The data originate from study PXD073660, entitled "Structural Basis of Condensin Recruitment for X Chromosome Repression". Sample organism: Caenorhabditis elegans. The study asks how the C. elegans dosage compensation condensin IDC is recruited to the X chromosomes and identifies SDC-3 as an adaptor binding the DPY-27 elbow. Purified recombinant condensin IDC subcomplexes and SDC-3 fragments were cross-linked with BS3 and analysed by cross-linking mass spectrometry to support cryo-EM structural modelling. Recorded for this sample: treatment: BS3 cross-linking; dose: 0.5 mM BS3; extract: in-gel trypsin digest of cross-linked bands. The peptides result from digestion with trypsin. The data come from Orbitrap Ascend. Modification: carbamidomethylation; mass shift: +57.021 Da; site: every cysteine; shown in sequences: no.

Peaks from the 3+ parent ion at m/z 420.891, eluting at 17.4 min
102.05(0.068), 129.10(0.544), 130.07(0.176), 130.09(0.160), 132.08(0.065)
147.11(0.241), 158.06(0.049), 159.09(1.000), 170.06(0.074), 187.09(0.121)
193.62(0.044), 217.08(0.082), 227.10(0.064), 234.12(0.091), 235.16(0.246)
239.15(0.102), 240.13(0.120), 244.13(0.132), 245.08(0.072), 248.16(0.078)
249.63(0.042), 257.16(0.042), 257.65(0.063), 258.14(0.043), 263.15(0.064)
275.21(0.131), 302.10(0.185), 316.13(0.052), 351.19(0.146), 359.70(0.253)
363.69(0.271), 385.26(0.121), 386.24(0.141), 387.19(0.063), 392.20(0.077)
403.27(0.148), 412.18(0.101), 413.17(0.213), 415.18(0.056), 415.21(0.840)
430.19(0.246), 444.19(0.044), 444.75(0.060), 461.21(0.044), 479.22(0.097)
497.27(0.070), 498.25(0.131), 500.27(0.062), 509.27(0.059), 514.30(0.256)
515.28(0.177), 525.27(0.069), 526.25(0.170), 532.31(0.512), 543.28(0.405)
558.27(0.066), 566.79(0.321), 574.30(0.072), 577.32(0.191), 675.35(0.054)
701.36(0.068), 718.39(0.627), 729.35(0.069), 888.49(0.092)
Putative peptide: KDEGIWEQKK
Match probability: 99%
Formula: C56H89N15O18 | Calculated mass: 1259.6510 Da | Explained intensity: 79% | Cleavages seen: 9 of 9 | Residues the ladder does not order: none
Labelled peaks: y1+ 147.11, y2+ 275.21, y3+ 403.27, y4+ 532.31, y5+ 718.39, y5++ 359.70, y7+ 888.49, y7++ 444.75, y8++ 509.27, y9++ 566.79, b2+ 244.13, b3++ 187.09, b4+ 430.19, b5+ 543.28, b6+ 729.35, y1-H2O+ 129.10, y1-NH3+ 130.09, y3-H2O+ 385.26, y3-NH3+ 386.24, y3-NH3++ 193.62, y4-H2O+ 514.30, y4-NH3+ 515.28, y4-H2O++ 257.65, y4-NH3++ 258.14, y5-NH3+ 701.36, y5-NH3++ 351.19, y8-H2O++ 500.27, y9-NH3++ 558.27, b2-NH3+ 227.10, b4-H2O+ 412.18, b4-NH3+ 413.17, b5-H2O+ 525.27, b5-NH3+ 526.25, precursor-NH3+++ 415.21, int DE-CO 217.08, int DE 245.08, int QK 257.16, int DEG 302.10, int WE 316.13, int DEGI 415.18, int WEQ 444.19, imm(E) 102.05, imm(W) 159.09